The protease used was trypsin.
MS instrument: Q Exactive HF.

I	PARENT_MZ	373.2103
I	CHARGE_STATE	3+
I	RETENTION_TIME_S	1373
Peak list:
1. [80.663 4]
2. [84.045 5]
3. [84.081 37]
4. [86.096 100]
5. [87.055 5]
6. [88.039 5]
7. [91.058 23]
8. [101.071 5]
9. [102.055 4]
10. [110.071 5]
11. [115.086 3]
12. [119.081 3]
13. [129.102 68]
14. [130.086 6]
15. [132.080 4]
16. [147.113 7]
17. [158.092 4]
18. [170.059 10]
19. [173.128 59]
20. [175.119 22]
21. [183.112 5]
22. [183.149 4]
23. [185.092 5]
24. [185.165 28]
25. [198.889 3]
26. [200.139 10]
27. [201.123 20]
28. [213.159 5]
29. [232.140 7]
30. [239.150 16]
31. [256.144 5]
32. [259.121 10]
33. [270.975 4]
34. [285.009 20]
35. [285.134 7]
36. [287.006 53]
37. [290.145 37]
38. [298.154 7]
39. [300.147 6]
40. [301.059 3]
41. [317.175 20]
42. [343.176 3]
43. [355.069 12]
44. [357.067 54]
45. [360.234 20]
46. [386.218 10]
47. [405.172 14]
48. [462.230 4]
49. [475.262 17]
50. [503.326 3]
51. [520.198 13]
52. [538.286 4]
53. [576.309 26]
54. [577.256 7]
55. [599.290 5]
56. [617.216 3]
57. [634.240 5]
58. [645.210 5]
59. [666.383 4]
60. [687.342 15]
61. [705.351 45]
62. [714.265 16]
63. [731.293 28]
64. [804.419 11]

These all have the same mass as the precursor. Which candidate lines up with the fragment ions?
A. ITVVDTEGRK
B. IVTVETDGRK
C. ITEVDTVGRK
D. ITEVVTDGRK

(B)

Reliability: 0.99
Peak annotations: E-H2O immonium at 84.045, K-NH3 immonium at 84.081, L/I immonium at 86.096, D immonium at 88.039, E immonium at 102.055, y1-H2O at 129.102, y1-NH3 at 130.086, y1 at 147.113, a2 at 185.165, b2 at 213.159, y3 at 360.234, y4 at 475.262, y5 at 576.309, y6-H2O at 687.342, y6 at 705.351, y7 at 804.419
Likely co-fragmented peptide: AKWPNDDDR [z=3] - y1 at 175.119, b2 at 200.139, y2 at 290.145, b3 at 386.218, y3 at 405.172, y4 at 520.198, y5 at 634.240, y6 at 731.293